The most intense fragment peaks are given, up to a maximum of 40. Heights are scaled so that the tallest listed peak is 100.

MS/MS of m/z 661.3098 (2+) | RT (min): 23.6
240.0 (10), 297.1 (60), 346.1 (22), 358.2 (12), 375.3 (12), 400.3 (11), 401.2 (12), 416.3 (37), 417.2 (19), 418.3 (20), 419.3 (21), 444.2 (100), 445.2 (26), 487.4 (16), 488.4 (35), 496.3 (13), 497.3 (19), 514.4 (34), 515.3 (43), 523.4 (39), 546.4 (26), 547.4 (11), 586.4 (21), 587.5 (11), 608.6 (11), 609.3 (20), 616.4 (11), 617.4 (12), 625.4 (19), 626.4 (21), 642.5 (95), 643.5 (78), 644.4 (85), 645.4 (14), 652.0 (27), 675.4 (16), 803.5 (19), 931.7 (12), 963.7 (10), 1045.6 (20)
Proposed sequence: YLNQQEEQNR
Confidence in the match: 99%
Modified residues: none; Chemical formula: C54H84N18O21; Theoretical neutral mass: 1320.6058 Da; Error: -0.6 ppm; Cleavages seen: 5 of 9; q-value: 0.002; Protein: Helix-turn-helix domain, rpiR family protein (TS59_0043, A0AAE2EIS9); Neutral mass: 1320.605 Da; Cleavage: one end was not made by the enzyme; Residues the ladder does not order: Y1-L2, E7-R10
Peak annotations:
- y(8)++, 523.4
- y(4), 546.4
- y(8), 1045.6
- y(6), 803.5
- y(5), 675.4
- y(7), 931.7
- y(3)-NH3, 400.3
- y(4) isotope, 547.4

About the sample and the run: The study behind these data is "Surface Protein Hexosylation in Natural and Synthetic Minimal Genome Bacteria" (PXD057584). The study covers Mycoplasmoides genitalium G37 and Mycoplasma mycoides subsp. capri str. GM12. Recorded for this sample: strain: JCVI-Syn3A; material: membrane-enriched cell fraction; genotype: synthetic minimal genome; medium: SP4 medium with 3 mg/mL maltose; time: stationary phase; extract: trypsin/Lys-C digest, C18 cleanup. Protease: trypsin. Run on LTQ Orbitrap Velos Pro. Low-resolution MS/MS; allow 0.5 m/z on fragment masses.